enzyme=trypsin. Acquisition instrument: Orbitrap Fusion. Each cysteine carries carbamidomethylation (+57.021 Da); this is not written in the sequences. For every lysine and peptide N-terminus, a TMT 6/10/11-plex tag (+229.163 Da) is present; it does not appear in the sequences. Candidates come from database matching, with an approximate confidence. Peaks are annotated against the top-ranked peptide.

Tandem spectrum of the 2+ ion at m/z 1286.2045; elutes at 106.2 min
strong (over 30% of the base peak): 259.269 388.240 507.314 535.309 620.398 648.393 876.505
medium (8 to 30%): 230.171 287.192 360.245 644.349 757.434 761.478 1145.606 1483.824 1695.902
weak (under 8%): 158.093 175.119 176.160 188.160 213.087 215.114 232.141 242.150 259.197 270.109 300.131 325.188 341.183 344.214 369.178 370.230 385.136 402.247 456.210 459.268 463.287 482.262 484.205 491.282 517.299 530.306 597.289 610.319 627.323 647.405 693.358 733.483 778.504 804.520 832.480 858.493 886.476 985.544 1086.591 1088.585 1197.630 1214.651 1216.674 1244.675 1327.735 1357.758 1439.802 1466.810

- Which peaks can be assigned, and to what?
  y1 +R = 175.12, y2 +G = 232.14, y4 +GI = 402.25, y5 +G = 459.27, y6 +A = 530.31, y7 +N = 644.35, y8 +I = 757.43, y9 +E = 886.48, y10 +V = 985.54, y11 +T = 1086.59, y12 +Q = 1214.65, y13 +I = 1327.74, y15 +GV = 1483.82, y17 +PD = 1695.90, b1 +G = 287.19, b2 +T = 388.24, b3 +F = 535.31, b4 +I = 648.39, b5 +I = 761.48, b6 +D = 876.51, b8 +PD = 1088.59, b9 +G = 1145.61, b10 +V = 1244.68, b11 +I = 1357.76, y1-NH3 = 158.09, y2-NH3 = 215.11, y7-NH3 = 627.32, y12-NH3 = 1197.63, y15-NH3 = 1466.81, b2-H2O = 370.23, b3-H2O = 517.30, b6-H2O = 858.49, a1 = 259.20, a2 = 360.25, a3 = 507.31, a4 = 620.40, a5 = 733.48, a10 = 1216.67, DP internal = 213.09, IQ internal = 242.15, PDG internal = 270.11, NAGG internal = 300.13, PDGV internal = 369.18, DPDG internal = 385.14, PDGVI internal = 482.26, PDGVIQ internal = 610.32, tag ion = 230.17

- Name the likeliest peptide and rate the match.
  GTFIIDPDGVIQTVEINAGGIGR
Confidence in the match: 99%

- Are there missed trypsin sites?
  No.

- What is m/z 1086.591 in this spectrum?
  The peak at m/z 1086.591 belongs to y11, i.e. the last 11 residues (TVEINAGGIGR), charge 1+.

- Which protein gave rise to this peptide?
  Alkyl hydroperoxide reductase C (ahpC, P80239), residues 121 to 143.

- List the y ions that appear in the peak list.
  y1, y2, y4, y5, y6, y7, y8, y9, y10, y11, y12, y13, y15 and y17.